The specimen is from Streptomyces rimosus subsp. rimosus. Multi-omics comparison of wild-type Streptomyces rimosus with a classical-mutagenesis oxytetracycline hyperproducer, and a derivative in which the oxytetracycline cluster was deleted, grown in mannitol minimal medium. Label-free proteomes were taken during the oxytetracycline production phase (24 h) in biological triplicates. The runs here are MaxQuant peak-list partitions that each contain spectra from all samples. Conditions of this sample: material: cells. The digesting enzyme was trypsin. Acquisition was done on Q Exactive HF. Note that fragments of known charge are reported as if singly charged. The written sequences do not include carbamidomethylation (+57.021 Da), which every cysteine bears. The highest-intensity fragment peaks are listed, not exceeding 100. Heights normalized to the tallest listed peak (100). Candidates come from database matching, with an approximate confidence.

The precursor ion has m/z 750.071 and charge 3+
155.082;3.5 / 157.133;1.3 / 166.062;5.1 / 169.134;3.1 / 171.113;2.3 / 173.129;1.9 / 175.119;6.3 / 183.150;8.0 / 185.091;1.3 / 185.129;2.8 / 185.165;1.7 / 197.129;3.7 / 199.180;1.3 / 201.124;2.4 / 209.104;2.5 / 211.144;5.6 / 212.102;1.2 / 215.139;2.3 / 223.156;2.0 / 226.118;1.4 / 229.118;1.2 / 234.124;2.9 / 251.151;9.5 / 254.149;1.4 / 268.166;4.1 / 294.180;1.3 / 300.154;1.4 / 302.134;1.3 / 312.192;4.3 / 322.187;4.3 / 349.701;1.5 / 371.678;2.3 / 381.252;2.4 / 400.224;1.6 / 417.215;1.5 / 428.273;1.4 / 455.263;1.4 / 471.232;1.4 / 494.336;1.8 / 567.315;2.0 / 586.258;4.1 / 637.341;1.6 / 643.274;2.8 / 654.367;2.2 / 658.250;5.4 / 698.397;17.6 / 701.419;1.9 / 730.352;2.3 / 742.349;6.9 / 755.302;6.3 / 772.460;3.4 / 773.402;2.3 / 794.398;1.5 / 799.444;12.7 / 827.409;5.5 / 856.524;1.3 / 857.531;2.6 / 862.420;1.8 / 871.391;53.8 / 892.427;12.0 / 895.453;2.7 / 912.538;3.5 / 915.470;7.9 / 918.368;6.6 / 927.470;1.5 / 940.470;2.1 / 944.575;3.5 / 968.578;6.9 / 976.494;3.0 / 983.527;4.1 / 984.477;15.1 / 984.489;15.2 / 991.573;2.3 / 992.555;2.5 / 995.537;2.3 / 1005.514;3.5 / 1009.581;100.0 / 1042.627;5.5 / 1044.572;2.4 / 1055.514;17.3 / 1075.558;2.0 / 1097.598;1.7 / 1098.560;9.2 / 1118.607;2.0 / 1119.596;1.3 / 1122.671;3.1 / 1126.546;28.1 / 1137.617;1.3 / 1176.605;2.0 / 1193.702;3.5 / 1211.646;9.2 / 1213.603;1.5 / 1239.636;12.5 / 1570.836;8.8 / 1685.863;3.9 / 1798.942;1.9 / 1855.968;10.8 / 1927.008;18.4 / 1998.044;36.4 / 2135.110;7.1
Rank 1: RANEDGVELAALPITPQQVAR
Confidence: near certain, 99%
Modifications: none
Cleavages seen: 11 of 20
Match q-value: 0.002
Residues whose order the peaks leave open: R1-E4, G6-V7, P13-I14, P16-A20
Peaks accounted for: internal-LA-28 157.13, internal-VA 171.11, y(1) 175.12, internal-LP-28 183.15, internal-LA 185.13, internal-IT-18 197.13, internal-VE-28 201.12, internal-LP 211.14, internal-IT 215.14, internal-PQ 226.12, internal-VE 229.12, internal-PIT-18 294.18, internal-PIT 312.19, y(6)^2 349.70, b(7)^2 371.68, y(7)^2 400.22, b(4) 471.23, b(5) 586.26, y(6) 698.40, b(7) 742.35, y(7) 799.44, b(8) 871.39, b(9) 984.48, y(9)-18 991.57, y(9)-17 992.56, y(9) 1009.58, b(10) 1055.51, a(11) 1098.56, y(10) 1122.67, b(11) 1126.55, y(11) 1193.70, a(12) 1211.65, b(12) 1239.64